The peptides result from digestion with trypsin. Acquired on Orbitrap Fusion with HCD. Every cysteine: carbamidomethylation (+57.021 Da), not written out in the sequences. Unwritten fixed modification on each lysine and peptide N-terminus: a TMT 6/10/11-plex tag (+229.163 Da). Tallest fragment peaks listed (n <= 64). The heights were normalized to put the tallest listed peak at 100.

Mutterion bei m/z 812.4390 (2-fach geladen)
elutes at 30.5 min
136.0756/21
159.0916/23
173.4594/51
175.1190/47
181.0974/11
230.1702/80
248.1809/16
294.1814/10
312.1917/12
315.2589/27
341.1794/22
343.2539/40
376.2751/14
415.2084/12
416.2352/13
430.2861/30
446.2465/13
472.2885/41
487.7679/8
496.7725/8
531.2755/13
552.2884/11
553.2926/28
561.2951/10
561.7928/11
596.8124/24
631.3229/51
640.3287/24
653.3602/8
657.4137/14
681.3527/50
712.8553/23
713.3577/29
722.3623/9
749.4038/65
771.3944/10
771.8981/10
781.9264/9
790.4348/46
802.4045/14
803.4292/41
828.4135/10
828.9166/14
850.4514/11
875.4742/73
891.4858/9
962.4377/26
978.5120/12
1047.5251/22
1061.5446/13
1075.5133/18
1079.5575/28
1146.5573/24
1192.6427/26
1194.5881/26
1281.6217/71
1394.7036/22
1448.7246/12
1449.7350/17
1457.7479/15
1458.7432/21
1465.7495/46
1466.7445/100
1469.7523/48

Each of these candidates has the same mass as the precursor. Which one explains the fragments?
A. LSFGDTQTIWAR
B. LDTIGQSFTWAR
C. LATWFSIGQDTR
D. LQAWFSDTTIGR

A, which is LSFGDTQTIWAR. In terms of matched b and y ions, the counts are 12 for A, 5 for B, 4 for C and 4 for D.

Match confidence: firm, 99%
Fragment matches: 159.0916 W immonium, 175.1190 y1, 230.1702 cleaved tag, 315.2589 a1, 343.2539 b1, 415.2084 y3-NH3, 430.2861 b2, 749.4038 b5, 803.4292 prec-H2O++, 850.4514 b6, 875.4742 y7, 978.5120 b7, 1047.5251 y9, 1061.5446 b8-H2O, 1079.5575 b8, 1192.6427 b9, 1194.5881 y10, 1281.6217 y11